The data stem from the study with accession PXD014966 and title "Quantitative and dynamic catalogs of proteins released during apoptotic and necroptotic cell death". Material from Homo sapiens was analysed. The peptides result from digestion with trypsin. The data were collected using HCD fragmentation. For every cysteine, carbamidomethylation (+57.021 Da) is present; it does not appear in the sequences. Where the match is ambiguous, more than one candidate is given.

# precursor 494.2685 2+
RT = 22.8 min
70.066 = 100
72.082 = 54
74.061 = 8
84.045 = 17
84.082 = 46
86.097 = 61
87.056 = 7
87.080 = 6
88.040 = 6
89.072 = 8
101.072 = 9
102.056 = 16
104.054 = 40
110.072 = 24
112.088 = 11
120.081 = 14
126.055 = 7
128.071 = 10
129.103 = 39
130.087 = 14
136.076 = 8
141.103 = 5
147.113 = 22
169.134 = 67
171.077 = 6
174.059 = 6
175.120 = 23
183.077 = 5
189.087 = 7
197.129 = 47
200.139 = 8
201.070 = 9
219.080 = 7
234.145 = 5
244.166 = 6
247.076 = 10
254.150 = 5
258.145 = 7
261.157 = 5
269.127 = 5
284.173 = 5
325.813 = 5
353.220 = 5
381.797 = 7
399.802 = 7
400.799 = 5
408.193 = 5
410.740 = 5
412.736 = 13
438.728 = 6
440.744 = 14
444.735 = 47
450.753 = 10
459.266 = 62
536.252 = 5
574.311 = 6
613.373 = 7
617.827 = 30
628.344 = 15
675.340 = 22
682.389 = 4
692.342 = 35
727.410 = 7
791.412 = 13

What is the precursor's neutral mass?
The m/z less the proton mass (1.00728), all multiplied by 2, is 986.522 Da.

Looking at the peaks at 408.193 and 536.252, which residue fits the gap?
Difference 128.059, in line with glutamine (Q) (residue mass 128.059).

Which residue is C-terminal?
K, that is, lysine.

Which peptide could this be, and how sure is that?
- VPVGVQM[+15.9949]NK 99%

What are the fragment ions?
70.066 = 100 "imm P"
72.082 = 54 "imm V"
74.061 = 8 "unassigned"
84.045 = 17 "imm Q-NH3"
84.082 = 46 "imm K-NH3"
86.097 = 61 "unassigned"
87.056 = 7 "imm N"
87.080 = 6 "unassigned"
88.040 = 6 "unassigned"
89.072 = 8 "unassigned"
101.072 = 9 "imm Q"
102.056 = 16 "unassigned"
104.054 = 40 "imm M"
110.072 = 24 "unassigned"
112.088 = 11 "unassigned"
120.081 = 14 "unassigned"
126.055 = 7 "unassigned"
128.071 = 10 "unassigned"
129.103 = 39 "y1-H2O"
130.087 = 14 "y1-NH3"
136.076 = 8 "unassigned"
141.103 = 5 "unassigned"
147.113 = 22 "y1"
169.134 = 67 "a2"
171.077 = 6 "unassigned"
174.059 = 6 "unassigned"
175.120 = 23 "unassigned"
183.077 = 5 "unassigned"
189.087 = 7 "unassigned"
197.129 = 47 "b2"
200.139 = 8 "unassigned"
201.070 = 9 "unassigned"
219.080 = 7 "unassigned"
234.145 = 5 "unassigned"
244.166 = 6 "unassigned"
247.076 = 10 "unassigned"
254.150 = 5 "int(PVG)"
258.145 = 7 "unassigned"
261.157 = 5 "y2"
269.127 = 5 "unassigned"
284.173 = 5 "unassigned"
325.813 = 5 "unassigned"
353.220 = 5 "b4"
381.797 = 7 "unassigned"
399.802 = 7 "unassigned"
400.799 = 5 "unassigned"
408.193 = 5 "y3"
410.740 = 5 "unassigned"
412.736 = 13 "y8-CH4SO++"
438.728 = 6 "unassigned"
440.744 = 14 "unassigned"
444.735 = 47 "y8++"
450.753 = 10 "unassigned"
459.266 = 62 "unassigned"
536.252 = 5 "y4"
574.311 = 6 "unassigned"
613.373 = 7 "unassigned"
617.827 = 30 "unassigned"
628.344 = 15 "y6-CH4SO"
675.340 = 22 "unassigned"
682.389 = 4 "unassigned"
692.342 = 35 "y6"
727.410 = 7 "y7-CH4SO"
791.412 = 13 "y7"

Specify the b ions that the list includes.
b2 and b4.